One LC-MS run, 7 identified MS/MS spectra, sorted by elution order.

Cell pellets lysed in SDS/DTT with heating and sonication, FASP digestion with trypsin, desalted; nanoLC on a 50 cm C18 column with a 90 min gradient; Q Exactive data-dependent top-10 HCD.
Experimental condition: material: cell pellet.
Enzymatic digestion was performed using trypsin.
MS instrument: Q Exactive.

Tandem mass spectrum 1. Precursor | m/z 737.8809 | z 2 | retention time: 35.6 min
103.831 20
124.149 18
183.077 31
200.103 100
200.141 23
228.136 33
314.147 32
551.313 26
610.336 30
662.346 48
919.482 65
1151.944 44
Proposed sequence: AQNLEGSISGSGNIK
Posterior probability: 0.90
Alternative assignments: none
Molecular formula: C60H103N19O24
Explained intensity: 71%
Order not shown by the fragments: A1-Q2, L4-E5, G6-I8, S9-K15
Explained peaks: 662.346 y7, 919.482 y10, 200.103 b2, 314.147 b3, 183.077 b2-NH3, 200.141 int(NL-CO), 228.136 int(NL)

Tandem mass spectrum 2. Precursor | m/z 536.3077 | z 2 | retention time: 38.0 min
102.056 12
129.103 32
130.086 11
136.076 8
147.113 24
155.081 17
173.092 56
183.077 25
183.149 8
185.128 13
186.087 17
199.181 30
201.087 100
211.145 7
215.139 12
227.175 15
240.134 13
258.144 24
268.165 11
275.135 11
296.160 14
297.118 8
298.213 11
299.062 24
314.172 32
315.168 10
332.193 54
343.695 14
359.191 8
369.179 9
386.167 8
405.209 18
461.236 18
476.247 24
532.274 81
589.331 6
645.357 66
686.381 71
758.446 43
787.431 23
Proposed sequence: EAILIAEGQK
Posterior probability: 0.99
Alternative assignments: none
Molecular formula: C47H82N12O16
Explained intensity: 70%
Order not shown by the fragments: E1-A2, G8-Q9
Explained peaks: 147.113 y1, 332.193 y3, 461.236 y4, 532.274 y5, 645.357 y6, 758.446 y7, 201.087 b2, 314.172 b3, 129.103 y1-H2O, 130.086 y1-NH3, 258.144 y2-NH3, 315.168 y3-NH3, 183.077 b2-H2O, 296.160 b3-H2O, 102.056 a1, 173.092 a2, 185.128 int(AI), 186.087 int(GQ), 199.181 int(IL-CO), 227.175 int(IL), 298.213 int(AIL), 386.167 int(AEGQ)

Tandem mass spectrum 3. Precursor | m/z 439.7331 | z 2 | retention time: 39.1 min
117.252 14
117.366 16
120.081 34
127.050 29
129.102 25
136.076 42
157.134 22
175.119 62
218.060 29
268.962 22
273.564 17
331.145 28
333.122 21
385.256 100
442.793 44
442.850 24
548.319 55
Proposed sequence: C(+57.02)GLYPIR
Posterior probability: 0.90
Alternative assignments: none
Molecular formula: C39H63N11O10S
Explained intensity: 54%
Order not shown by the fragments: C1-G2, P5-I6
Explained peaks: 175.119 y1, 385.256 y3, 548.319 y4, 218.060 b2, 331.145 b3, 136.076 immonium Y

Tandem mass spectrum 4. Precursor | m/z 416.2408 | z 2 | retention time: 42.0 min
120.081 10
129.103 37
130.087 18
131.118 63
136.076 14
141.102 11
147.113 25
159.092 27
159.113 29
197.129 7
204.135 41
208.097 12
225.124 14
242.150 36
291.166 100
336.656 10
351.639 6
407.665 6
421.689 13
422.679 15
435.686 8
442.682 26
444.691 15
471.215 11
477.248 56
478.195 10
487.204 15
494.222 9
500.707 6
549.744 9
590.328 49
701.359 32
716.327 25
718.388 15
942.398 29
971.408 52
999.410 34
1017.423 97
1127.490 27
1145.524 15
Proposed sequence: LQIWSGK
Posterior probability: 0.99
Alternative assignments: none
Molecular formula: C39H62N10O10
Explained intensity: 44%
Order not shown by the fragments: none
Explained peaks: 147.113 y1, 204.135 y2, 291.166 y3, 477.248 y4, 590.328 y5, 718.388 y6, 242.150 b2, 129.103 y1-H2O, 130.087 y1-NH3, 701.359 y6-NH3, 225.124 b2-NH3, 159.092 immonium W

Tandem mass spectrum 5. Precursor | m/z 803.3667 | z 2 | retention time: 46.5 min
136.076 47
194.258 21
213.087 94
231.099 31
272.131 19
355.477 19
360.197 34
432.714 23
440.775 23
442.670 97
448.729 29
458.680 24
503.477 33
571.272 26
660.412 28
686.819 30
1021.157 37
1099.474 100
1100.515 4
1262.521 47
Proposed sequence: ETIYTC(+57.02)YVTDANR
Posterior probability: 0.90
Alternative assignments: none
Molecular formula: C68H104N18O25S
Explained intensity: 42%
Order not shown by the fragments: E1-T2, I3-Y4, T5-D10, A11-R13
Explained peaks: 360.197 y3, 1099.474 y9, 231.099 b2, 272.131 y2-NH3, 213.087 b2-H2O, 136.076 immonium Y

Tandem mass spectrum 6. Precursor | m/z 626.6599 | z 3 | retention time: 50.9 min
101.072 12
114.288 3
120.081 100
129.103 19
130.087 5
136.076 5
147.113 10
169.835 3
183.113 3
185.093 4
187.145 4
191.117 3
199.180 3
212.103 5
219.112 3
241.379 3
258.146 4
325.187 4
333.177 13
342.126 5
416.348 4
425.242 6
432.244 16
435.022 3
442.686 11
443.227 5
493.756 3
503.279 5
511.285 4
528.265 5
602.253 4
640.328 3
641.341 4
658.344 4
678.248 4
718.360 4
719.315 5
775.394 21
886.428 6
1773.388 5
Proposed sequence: QTIVSEVAFQGNTAVGEK
Posterior probability: 0.90
Alternative assignments: none
Molecular formula: C81H132N22O29
Explained intensity: 76%
Order not shown by the fragments: Q1-E6, V7-Q10, N12-T13, G16-E17
Explained peaks: 147.113 y1, 333.177 y3, 432.244 y4, 503.279 y5, 718.360 y7, 775.394 y8, 658.344 b6, 129.103 y1-H2O, 130.087 y1-NH3, 258.146 y2-H2O, 886.428 y9-NH3, 443.227 y9-H2O(2+), 212.103 b2-H2O, 325.187 b3-H2O, 425.242 b4-NH3, 511.285 b5-H2O, 640.328 b6-H2O, 101.072 a1, 191.117 int(AF-CO), 219.112 int(AF), 120.081 immonium F

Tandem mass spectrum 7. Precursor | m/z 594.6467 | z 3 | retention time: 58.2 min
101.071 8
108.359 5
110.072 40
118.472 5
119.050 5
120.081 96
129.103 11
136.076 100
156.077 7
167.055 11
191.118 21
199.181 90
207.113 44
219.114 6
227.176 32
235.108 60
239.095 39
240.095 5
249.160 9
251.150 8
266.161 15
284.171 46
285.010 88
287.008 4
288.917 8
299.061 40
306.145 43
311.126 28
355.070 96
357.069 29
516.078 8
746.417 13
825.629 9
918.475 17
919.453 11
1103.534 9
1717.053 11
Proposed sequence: LLYAAFGQGDTFTIHK
Posterior probability: 0.90
Alternative assignments: none
Molecular formula: C84H124N20O23
Explained intensity: 61%
Order not shown by the fragments: Y3-F6, G7-Q8, G9-D10, T11-I14, H15-K16
Explained peaks: 284.171 y2, 746.417 y6, 918.475 y8, 1103.534 y10, 227.176 b2, 129.103 y1-H2O, 266.161 y2-H2O, 199.181 a2, 191.118 int(AF-CO), 207.113 int(YA-CO), 219.114 int(AF), 235.108 int(YA), 251.150 int(IH), 306.145 int(YAA), 101.071 immonium Q, 110.072 immonium H, 120.081 immonium F, 136.076 immonium Y